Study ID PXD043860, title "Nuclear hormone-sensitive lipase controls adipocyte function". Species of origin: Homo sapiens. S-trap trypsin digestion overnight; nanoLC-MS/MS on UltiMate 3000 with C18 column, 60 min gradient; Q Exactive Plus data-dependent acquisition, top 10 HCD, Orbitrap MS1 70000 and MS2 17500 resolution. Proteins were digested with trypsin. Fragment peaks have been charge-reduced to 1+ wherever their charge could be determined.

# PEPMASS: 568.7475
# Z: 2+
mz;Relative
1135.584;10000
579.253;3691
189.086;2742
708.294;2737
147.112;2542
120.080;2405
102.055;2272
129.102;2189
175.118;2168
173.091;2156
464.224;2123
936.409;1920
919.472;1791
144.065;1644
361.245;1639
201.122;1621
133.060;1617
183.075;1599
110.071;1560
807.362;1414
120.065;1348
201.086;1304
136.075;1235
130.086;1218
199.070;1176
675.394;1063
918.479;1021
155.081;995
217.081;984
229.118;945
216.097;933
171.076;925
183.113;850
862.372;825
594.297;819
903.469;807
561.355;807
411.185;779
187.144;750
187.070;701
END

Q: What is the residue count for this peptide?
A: Residues: 10.

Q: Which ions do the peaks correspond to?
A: 175.118 -> y1 +R, 464.224 -> y4 +MAS, 579.253 -> y5 +D, 708.294 -> y6 +E, 807.362 -> y7 +V, 936.409 -> y8 +E, 201.086 -> b2 +EA, 183.075 -> b2-H2O, 411.185 -> b4-H2O, 102.055 -> a1, 173.091 -> a2

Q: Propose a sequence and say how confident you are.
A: EAEVEDMASR (very high, 99%)

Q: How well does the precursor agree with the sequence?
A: The m/z calculates to 568.7481, so the error is -1.0 ppm.